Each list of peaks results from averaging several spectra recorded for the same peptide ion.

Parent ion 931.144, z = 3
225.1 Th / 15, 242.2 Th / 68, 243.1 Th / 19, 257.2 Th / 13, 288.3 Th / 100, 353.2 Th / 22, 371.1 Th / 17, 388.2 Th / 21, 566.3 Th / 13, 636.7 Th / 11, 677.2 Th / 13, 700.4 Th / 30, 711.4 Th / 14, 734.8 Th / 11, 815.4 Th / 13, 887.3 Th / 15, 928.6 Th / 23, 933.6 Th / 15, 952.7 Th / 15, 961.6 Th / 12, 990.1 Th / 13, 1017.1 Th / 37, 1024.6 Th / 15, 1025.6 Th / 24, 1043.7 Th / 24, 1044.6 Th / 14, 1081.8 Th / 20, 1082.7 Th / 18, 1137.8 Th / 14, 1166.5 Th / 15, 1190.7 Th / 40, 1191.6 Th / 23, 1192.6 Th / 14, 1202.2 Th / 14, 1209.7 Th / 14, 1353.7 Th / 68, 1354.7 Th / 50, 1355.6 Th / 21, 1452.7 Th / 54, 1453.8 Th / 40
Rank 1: LQMQQLQQNNIVYFDL(+6)DKYDIR, probability 99%
Chemical formula: C118[13C]6H193N33O38S
Cleavages seen: 9 of 21
Protein: Peptidoglycan-associated lipoprotein (pal, P0A912)
Residues: 60-81
Peak assignments:
288.3  y(2)
566.3  y(4)
928.6  y(7)
1043.7  y(8)
1190.7  y(9)
1353.7  y(10)
1452.7  y(11)
961.6  y(15)(2+)
242.2  b(2)
952.7  y(15)-H2O(2+)
225.1  b(2)-NH3
1025.6  y(16)(2+) or y(8)-H2O
1044.6  y(8) isotope
1191.6  y(9) isotope
1354.7  y(10) isotope
1453.8  y(11) isotope

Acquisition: Organism of origin: Escherichia coli. The fragments were produced by HCD. Fragment tolerance: 0.5 m/z.